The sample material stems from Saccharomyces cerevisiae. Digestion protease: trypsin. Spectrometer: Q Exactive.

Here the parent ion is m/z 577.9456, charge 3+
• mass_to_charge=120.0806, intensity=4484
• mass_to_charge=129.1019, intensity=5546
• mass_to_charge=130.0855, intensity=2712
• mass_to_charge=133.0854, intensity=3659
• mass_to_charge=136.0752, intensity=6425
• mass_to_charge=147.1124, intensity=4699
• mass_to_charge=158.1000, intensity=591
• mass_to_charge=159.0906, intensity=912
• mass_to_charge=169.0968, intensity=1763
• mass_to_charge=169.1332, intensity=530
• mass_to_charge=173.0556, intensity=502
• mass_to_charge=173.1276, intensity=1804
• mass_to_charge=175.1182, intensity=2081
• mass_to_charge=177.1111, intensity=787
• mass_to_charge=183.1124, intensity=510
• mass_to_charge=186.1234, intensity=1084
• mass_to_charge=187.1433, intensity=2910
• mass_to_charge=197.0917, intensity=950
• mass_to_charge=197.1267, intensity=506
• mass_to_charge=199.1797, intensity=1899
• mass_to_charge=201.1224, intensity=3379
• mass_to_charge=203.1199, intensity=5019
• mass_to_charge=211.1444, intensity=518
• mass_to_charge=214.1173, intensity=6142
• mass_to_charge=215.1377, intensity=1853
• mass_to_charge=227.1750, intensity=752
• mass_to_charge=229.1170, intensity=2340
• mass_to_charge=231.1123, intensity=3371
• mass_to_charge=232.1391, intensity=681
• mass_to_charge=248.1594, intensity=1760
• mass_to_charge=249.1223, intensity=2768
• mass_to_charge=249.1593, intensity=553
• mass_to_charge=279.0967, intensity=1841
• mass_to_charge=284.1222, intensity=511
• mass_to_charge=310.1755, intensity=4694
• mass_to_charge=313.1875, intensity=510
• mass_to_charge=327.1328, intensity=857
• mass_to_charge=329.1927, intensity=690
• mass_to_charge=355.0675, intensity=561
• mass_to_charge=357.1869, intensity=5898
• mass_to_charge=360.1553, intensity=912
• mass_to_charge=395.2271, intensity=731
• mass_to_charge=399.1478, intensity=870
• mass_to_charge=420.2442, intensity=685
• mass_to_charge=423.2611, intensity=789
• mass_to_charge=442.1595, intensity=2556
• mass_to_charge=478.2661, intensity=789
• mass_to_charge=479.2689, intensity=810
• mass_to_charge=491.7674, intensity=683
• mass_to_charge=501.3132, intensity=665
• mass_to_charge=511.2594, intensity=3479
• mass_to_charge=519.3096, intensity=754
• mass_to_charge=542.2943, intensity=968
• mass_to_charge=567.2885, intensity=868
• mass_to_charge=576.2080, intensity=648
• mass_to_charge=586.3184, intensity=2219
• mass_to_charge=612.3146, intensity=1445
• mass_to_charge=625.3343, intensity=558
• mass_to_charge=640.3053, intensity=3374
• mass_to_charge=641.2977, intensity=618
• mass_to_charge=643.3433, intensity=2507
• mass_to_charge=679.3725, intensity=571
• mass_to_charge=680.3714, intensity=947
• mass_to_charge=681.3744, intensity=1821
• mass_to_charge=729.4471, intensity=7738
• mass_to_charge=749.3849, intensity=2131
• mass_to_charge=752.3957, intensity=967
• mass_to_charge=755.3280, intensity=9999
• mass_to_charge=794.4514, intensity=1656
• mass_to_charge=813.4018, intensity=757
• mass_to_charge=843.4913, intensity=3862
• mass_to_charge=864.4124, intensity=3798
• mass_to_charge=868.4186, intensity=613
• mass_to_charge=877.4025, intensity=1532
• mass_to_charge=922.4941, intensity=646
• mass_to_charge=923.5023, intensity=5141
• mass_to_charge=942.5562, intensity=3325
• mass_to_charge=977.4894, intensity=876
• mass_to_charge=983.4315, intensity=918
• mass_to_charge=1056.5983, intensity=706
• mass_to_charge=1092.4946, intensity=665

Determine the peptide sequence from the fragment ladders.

The precursor appears at m/z 577.9456 with charge 3+; its neutral mass is 1730.815 Da.

y series, C-terminal residue first, counted from water plus a proton (19.018):
y1 147.1124: +128.0946 = K
y2 310.1755: +163.0631 = Y
y3 423.2611: +113.0856 = L/I
y4 586.3184: +163.0573 = Y
y5 749.3849: +163.0665 = Y
y6 864.4124: +115.0275 = D
y7 977.4894: +113.0770 = L/I
Interval from the last y ion to the full peptide (MH+): 754.33 = a gap that this step does not resolve

b ions: N-terminus first, starting mass one proton (1.007):
b? 357.1869: +356.1796 = a gap that this step does not resolve
b? 511.2594: +154.0725 = perhaps G + P (order unknown)
b? 640.3053: +129.0459 = E
b? 755.3280: +115.0227 = D
b? 868.4186: +113.0906 = L/I
b? 983.4315: +115.0129 = D

What the steps support is (356.1796 Da)(154.0725 Da)EDLDYYLYK; they leave the rest open. L stands for leucine or isoleucine, which have the same mass.

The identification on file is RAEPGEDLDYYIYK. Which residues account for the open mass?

356.1796 Da is RAE, whose residues add up to 356.181.
154.0725 Da is PG, whose residues add up to 154.074.
Whole peptide: calculated 1730.815 Da, measured 1730.815.

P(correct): 0.99
Annotation:
755.3280: b7
136.0752: Imm-Y
357.1869: b3
129.1019: y1-H2O
147.1124: y1
310.1755: y2
864.4124: y6
511.2594: b5
640.3053: b6
130.0855: y1-NH3
442.1595: int DYY
586.3184: y4
749.3849: y5
983.4315: b9
977.4894: y7
399.1478: int PGED
423.2611: y3
329.1927: a3
868.4186: b8
284.1222: int EPG
Probable second peptide in the scan: MVEILTQYR (2+), giving y1 175.1182, b3 360.1553, y4 567.2885, y5 680.3714, y7 922.4941